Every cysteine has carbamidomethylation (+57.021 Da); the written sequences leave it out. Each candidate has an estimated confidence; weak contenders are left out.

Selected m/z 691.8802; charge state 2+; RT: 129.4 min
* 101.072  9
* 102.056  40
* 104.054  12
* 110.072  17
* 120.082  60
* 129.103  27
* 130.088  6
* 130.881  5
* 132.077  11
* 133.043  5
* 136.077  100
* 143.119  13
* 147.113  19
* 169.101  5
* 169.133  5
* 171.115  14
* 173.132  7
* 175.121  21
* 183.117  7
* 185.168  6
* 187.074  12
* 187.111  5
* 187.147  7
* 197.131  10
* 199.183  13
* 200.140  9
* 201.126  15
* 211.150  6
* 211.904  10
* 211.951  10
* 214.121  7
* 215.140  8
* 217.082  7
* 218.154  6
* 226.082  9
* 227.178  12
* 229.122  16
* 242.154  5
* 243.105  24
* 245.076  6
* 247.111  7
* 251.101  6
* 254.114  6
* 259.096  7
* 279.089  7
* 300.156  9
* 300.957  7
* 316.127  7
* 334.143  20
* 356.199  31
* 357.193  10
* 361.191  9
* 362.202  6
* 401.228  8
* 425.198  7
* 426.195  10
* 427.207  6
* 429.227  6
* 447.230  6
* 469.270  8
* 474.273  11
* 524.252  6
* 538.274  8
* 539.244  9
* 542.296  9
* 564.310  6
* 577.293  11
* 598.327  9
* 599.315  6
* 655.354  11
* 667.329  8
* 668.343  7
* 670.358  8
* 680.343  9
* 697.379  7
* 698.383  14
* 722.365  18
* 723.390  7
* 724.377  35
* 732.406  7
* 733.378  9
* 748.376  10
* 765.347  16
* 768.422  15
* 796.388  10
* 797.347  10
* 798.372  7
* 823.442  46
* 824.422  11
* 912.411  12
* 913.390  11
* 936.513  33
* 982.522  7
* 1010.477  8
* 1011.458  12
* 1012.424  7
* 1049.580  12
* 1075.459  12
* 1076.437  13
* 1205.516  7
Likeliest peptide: EGFLLVFSVTDR (very high, 99%)
Molecular formula: C64H99N15O19; Theoretical neutral mass: 1381.7242 Da; Explained intensity: 24%; Bonds covered: 7 of 11; Species: Homo sapiens; Order not fixed by the main ion series: E1-G2, S8-D11
Peak annotations: a1 = 102.056 | Imm-F = 120.082 | y1 = 175.121 | b2 = 187.074 | b3-H2O = 316.127 | b3 = 334.143 | b4 = 447.230 | b5-H2O = 542.296 | y5 = 577.293 | y6 = 724.377 | y7 = 823.442 | y8 = 936.513

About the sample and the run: In terms of species, the sample is from Homo sapiens. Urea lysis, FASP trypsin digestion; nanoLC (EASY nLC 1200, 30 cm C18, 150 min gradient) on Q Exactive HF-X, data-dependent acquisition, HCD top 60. Experimental condition: strain: HK-2; material: cells; treatment: sodium oxalate. Digest: trypsin. Fragmentation method: HCD.